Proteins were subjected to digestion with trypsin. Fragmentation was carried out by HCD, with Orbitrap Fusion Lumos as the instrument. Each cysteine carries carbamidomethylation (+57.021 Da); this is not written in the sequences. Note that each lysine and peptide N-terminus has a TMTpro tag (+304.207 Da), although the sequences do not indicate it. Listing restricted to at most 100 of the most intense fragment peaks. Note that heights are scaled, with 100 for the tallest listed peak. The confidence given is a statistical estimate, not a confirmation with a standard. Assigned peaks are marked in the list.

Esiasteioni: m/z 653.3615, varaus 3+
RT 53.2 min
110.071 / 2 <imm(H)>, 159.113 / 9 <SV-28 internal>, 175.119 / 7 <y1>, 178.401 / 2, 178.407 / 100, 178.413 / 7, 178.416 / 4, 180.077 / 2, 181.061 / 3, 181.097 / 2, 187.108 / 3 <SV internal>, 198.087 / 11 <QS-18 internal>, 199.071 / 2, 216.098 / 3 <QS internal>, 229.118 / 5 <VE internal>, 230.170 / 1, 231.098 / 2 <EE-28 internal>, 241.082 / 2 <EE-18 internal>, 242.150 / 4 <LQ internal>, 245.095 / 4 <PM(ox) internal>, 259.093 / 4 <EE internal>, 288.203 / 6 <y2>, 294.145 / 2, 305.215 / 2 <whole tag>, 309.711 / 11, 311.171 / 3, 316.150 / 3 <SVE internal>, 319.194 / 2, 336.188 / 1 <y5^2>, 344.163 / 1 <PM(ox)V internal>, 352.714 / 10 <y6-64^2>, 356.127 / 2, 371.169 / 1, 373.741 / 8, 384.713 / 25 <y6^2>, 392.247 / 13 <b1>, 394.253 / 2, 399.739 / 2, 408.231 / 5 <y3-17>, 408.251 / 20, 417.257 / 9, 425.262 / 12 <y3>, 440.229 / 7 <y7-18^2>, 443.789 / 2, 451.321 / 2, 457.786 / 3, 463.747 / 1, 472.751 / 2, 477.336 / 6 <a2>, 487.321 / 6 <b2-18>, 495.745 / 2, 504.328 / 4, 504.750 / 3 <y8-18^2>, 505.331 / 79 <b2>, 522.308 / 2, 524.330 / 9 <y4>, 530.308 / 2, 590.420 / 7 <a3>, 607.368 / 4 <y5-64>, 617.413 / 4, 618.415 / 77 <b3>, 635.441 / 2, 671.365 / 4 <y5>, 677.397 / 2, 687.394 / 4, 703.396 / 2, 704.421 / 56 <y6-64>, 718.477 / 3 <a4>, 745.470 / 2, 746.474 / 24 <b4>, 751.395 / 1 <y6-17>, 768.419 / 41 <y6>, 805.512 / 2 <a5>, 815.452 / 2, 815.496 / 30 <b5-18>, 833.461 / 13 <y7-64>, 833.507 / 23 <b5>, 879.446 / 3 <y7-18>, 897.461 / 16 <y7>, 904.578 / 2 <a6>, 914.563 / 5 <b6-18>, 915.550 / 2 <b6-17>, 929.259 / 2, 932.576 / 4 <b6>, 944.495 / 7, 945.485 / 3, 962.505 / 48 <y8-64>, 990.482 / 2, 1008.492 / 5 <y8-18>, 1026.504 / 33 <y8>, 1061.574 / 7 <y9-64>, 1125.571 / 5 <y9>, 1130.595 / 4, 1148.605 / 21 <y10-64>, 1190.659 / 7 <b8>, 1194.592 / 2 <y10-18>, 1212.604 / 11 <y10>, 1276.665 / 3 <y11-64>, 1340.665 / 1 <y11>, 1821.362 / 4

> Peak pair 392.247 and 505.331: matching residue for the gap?
Delta = 113.084; match: leucine or isoleucine (L/I) (residue mass 113.084).

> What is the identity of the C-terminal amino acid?
Arginine, written R.

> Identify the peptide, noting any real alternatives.
SLLQSVEEPM(ox)VHLR
ID confidence: 0.99
Alternatives: n/a

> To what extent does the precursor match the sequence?
The calculated m/z comes out at 653.3615, for an error of 0.0 ppm.

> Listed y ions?
y1, y2, y3, y4, y5, y6, y7, y8, y9, y10 and y11.

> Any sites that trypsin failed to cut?
No site was missed.